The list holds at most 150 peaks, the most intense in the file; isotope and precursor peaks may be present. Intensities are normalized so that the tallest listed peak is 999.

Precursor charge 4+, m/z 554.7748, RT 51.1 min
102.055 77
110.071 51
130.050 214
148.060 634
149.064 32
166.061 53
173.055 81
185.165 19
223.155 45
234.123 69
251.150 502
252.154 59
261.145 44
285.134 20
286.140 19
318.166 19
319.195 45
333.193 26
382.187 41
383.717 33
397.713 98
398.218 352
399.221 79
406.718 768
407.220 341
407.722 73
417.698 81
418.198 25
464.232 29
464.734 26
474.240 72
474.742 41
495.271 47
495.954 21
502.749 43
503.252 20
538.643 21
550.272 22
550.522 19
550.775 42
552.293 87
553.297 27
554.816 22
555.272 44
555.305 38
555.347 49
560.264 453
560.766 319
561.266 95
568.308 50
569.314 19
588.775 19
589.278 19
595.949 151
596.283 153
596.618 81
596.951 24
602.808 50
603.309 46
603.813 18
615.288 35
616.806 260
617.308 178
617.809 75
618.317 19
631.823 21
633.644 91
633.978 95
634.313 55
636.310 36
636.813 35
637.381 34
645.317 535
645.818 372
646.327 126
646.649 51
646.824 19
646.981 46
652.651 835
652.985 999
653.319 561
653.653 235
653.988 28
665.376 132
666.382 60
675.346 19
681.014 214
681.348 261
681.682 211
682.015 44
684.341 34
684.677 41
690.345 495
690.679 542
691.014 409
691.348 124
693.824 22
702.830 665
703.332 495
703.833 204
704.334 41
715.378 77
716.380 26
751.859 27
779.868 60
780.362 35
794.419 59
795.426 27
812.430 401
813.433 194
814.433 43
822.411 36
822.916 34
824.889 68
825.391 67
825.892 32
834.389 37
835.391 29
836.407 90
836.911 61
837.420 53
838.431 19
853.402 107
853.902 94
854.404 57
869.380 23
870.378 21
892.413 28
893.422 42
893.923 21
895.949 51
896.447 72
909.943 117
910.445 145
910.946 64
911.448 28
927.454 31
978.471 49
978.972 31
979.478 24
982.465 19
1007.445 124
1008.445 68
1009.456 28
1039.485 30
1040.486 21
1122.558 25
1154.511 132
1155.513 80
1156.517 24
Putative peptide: LHFPSDHLGDLGDPFHLGLE
P(correct): 0.99
PTMs: none; Elemental formula: C102H146N26O30; Monoisotopic mass: 2215.0698 Da; Share of listed intensity explained: 82%; Neutral mass: 2215.070 Da; Order not fixed by the main ion series: L1-H2, S5-H7
Peak identities: 148.060 -> y1, 261.145 -> y2, 318.166 -> y3, 568.308 -> y5, 715.378 -> y6, 812.430 -> y7, 406.718 -> y7 2+, 927.454 -> y8, 464.232 -> y8 2+, 909.943 -> y17 2+, 251.150 -> b2, 398.218 -> b3, 495.271 -> b4, 834.389 -> b7, 417.698 -> b7 2+, 474.240 -> b8 2+, 502.749 -> b9 2+, 560.264 -> b10 2+, 616.806 -> b11 2+, 645.317 -> b12 2+, 702.830 -> b13 2+, 824.889 -> b15 2+, 893.422 -> b16 2+, 595.949 -> b16 3+, 633.644 -> b17 3+, 978.471 -> b18 2+, 652.651 -> b18 3+, 690.345 -> b19 3+, 130.050 -> y1-H2O, 794.419 -> y7-H2O, 397.713 -> y7-H2O 2+, 636.310 -> b12-H2O 2+, 693.824 -> b13-H2O 2+, 223.155 -> a2, 550.522 -> p-NH3 4+, 173.055 -> internal GD, 285.134 -> internal HF, 286.140 -> internal LGD, 382.187 -> internal HFP, 399.221 -> internal LGDL, 552.293 -> internal PFHLG, 665.376 -> internal PFHLGL, 102.055 -> imm. E, 110.071 -> imm. H, 149.064 -> y1 isotope, 252.154 -> b2 isotope, 407.220 -> y7 2+ isotope, 407.722 -> y7 2+ 2nd isotope, 418.198 -> b7 2+ isotope, 464.734 -> y8 2+ isotope, 474.742 -> b8 2+ isotope, 503.252 -> b9 2+ isotope, 550.775 -> p-NH3 4+ isotope, 553.297 -> internal PFHLG isotope, 560.766 -> b10 2+ isotope, 561.266 -> b10 2+ 2nd isotope, 569.314 -> y5 isotope, 596.283 -> b16 3+ isotope, 596.618 -> b16 3+ 2nd isotope, 596.951 -> b16 3+ 3rd isotope, 617.308 -> b11 2+ isotope, 617.809 -> b11 2+ 2nd isotope, 633.978 -> b17 3+ isotope, 634.313 -> b17 3+ 2nd isotope, 636.813 -> b12-H2O 2+ isotope, 645.818 -> b12 2+ isotope, 652.985 -> b18 3+ isotope, 653.319 -> b18 3+ 2nd isotope, 653.653 -> b18 3+ 3rd isotope, 666.382 -> internal PFHLGL isotope, 690.679 -> b19 3+ isotope, 691.014 -> b19 3+ 2nd isotope, 691.348 -> b19 3+ 3rd isotope, 703.332 -> b13 2+ isotope, 703.833 -> b13 2+ 2nd isotope, 704.334 -> b13 2+ 3rd isotope, 716.380 -> y6 isotope, 795.426 -> y7-H2O isotope, 813.433 -> y7 isotope, 814.433 -> y7 2nd isotope, 825.391 -> b15 2+ isotope, 825.892 -> b15 2+ 2nd isotope, 835.391 -> b7 isotope, 893.923 -> b16 2+ isotope, 910.445 -> y17 2+ isotope, 910.946 -> y17 2+ 2nd isotope, 911.448 -> y17 2+ 3rd isotope, 978.972 -> b18 2+ isotope, 979.478 -> b18 2+ 2nd isotope

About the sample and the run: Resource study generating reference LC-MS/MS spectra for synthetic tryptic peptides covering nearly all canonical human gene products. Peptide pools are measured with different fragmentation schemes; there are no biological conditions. Fragmentation = HCD. Origin: chemical peptide synthesis.